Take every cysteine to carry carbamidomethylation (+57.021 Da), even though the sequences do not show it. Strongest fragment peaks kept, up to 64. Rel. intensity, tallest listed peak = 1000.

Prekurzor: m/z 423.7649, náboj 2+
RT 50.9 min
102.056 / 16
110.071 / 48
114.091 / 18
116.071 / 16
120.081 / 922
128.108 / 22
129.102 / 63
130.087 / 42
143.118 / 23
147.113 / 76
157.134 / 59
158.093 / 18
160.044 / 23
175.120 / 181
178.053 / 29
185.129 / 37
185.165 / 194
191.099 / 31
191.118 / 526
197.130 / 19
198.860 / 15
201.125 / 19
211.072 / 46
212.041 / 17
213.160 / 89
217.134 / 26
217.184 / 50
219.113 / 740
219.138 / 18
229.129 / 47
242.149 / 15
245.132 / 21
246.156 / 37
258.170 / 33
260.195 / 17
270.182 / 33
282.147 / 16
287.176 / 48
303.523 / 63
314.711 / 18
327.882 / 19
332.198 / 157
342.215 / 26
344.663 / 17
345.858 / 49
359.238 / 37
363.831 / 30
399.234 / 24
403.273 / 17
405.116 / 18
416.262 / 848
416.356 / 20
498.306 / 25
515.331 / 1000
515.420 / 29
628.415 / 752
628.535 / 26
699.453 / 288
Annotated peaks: 175.120 is y1 +R | 246.156 is y2 +A | 359.238 is y3 +L | 416.262 is y4 +G | 515.331 is y5 +V | 258.170 is y5(2+) | 628.415 is y6 +I | 314.711 is y6(2+) | 699.453 is y7 +A | 219.113 is b2 +FA | 332.198 is b3 +I | 158.093 is y1-NH3 | 229.129 is y2-NH3 | 342.215 is y3-NH3 | 399.234 is y4-NH3 | 498.306 is y5-NH3 | 191.118 is a2 | 157.134 is internal AI-CO | 185.129 is internal AI | 185.165 is internal IV-CO | 213.160 is internal IV | 242.149 is internal GLA | 270.182 is internal IVG | 120.081 is F immonium
Candidate sequences:
1. FAIVGLAR, probability 99%
Calculated monoisotopic mass: 845.5123 Da; Precursor mass error: +3.5 ppm; Cleavages seen: 7 of 7; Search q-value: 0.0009; Source protein: Glucose-6-phosphate 1-dehydrogenase (zwf, A0ABT6TML4); Observed mass: 845.515 Da

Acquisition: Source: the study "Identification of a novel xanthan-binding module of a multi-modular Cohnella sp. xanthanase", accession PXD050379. Sample species: Cohnella sp. Sample details: strain: 56 VKM B-36720; genome: JAZDQE000000000; material: culture supernatant (secretome); extract: in-gel tryptic digest. Digestion enzyme: trypsin. These are HCD spectra acquired on Q Exactive HF.